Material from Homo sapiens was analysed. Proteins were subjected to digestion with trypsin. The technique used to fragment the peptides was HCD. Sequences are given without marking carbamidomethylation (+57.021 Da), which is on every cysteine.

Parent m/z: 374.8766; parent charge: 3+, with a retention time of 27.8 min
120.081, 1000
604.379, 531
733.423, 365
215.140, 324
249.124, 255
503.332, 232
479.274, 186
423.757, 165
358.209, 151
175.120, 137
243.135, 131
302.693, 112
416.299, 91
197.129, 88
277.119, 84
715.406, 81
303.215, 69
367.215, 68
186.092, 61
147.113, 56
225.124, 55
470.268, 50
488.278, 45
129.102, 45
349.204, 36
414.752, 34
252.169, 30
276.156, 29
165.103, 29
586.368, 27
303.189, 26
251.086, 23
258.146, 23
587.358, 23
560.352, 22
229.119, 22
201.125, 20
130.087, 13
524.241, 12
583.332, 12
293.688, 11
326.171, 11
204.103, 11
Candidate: FQ[Deamidated]LETSLKR
Confidence: firm, 99%
Could also be: none
Modified residues: deamidation on Q2
Formula: C50H83N13O16
Precursor error: -0.1 ppm
Stretches of unproven order: none
Fragment matches:
120.081,immonium F
175.120,y1
201.125,internal SL
215.140,internal Q[Deamidated]L-CO
243.135,internal Q[Deamidated]L
249.124,a2
252.169,y4^2
277.119,b2
293.688,y5-H2O^2
302.693,y5^2
303.215,y2
358.209,y6-H2O^2
367.215,y6^2
414.752,y7-H2O^2
416.299,y3
423.757,y7^2
479.274,y8-H2O^2
488.278,y8^2
503.332,y4
586.368,y5-H2O
587.358,y5-NH3
604.379,y5
715.406,y6-H2O
733.423,y6